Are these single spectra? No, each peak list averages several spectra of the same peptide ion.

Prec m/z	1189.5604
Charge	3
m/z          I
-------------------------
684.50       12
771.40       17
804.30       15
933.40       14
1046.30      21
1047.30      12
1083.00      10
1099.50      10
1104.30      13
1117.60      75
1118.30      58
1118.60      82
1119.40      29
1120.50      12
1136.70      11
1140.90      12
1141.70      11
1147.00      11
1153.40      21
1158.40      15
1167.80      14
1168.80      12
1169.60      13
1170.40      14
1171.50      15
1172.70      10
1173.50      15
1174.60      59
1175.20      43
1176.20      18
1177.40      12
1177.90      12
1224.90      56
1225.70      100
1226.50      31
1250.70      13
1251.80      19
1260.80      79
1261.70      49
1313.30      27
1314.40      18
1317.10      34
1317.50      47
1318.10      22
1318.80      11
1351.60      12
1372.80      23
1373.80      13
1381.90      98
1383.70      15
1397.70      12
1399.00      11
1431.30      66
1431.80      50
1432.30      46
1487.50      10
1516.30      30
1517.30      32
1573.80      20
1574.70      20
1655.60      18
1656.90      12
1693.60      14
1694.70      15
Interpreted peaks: y20++ (1118.60), y21++ +I (1175.20), y22++ +T (1225.70), y23++ +A (1260.80), y24++ +L (1317.50), y25++ +E (1381.90), y26++ +V (1431.80), y30+++ (1104.30), y31+++ +Q (1147.00), b8 (804.30), b9 +E (933.40), b11 +LA (1117.60), b24++ (1250.70), b11-H2O (1099.50)
Rank 1: AGQYDGLVELATICALCNDSSLDFNETKGVYEK (90%)
Molecular formula: C154H240N38O55S2; Intensity explained: 38%; Bond coverage: 10 of 32; Organism: Rattus norvegicus; Order not fixed by the main ion series: A1-G2, Y4-L7, C14-F24, N25-K33

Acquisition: Sample organism: Rattus norvegicus. Fragmentation method: CID. Fragment m/z values are accurate only to about 0.5.